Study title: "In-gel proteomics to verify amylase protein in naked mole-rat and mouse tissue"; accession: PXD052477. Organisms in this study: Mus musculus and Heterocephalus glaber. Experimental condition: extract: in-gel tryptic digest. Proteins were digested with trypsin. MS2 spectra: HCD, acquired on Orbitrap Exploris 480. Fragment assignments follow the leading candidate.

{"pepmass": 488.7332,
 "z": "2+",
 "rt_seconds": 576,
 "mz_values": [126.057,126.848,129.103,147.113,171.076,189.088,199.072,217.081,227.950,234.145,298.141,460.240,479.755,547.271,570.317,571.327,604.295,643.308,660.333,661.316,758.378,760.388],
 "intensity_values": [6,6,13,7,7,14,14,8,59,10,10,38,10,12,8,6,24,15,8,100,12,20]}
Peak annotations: 147.113 = y1+ +K | 234.145 = y2+ +S | 460.240 = y4+ +PQ(+0.98) | 547.271 = y5+ +S | 604.295 = y6+ +G | 661.316 = y7+ +G | 760.388 = y8+ +V | 217.081 = b2+ +ES | 129.103 = y1-H2O+ | 643.308 = y7-H2O+ | 199.072 = b2-H2O+ | 298.141 = b3-H2O+ | 189.088 = a2+
Putative peptide: ESVGGSPQ(+0.98)SK
Estimated confidence: 0.95
Calculated mass: 975.4509 Da; Bond coverage: 7 of 9; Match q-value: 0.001; Protein: Dematin (Dmtn, Q9WV69); Organism: Mus musculus; Observed mass: 975.452 Da; Order taken from the database: E1-S2, P7-Q8